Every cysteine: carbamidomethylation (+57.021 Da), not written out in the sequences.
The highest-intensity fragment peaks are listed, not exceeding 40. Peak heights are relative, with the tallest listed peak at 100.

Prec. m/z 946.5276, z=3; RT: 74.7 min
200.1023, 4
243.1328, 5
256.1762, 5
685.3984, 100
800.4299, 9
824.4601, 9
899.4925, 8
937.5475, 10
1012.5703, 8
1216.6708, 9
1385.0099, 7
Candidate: VRPGTALELLEAQAATGFIVDPVSNLR
Match probability: 90%
Modifications: none
Formula: C126H209N35O39
Precursor mass error: +5.7 ppm
Protein: Desmoplakin (DSP, P15924)
Position in protein: 2283-2309
Organism: Homo sapiens
Precursor neutral mass: 2836.561 Da
Cleavage: one end was not made by the enzyme
Fragment ions: 200.1023 -> internal-AQ, 243.1328 -> internal-LE, 256.1762 -> b2, 685.3984 -> y6, 800.4299 -> y7, 824.4601 -> b8, 899.4925 -> y8, 937.5475 -> b9, 1012.5703 -> y9, 1216.6708 -> y11

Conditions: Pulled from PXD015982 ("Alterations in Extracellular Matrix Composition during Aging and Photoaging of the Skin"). The origin of the sample is Homo sapiens. Cryo-milled skin was extracted step-wise into a cellular fraction (NaCl/CHAPS), a soluble ECM fraction (chaotrope) and an insoluble ECM fraction (CNBr digest). Each fraction was digested by FASP with trypsin and analysed by nanoLC C18 120-min gradient on an LTQ Orbitrap Velos with top-20 CID. The sample: material: skin, forearm (sun-exposed). Digest: trypsin. Mass spectrometer used: LTQ Orbitrap Velos.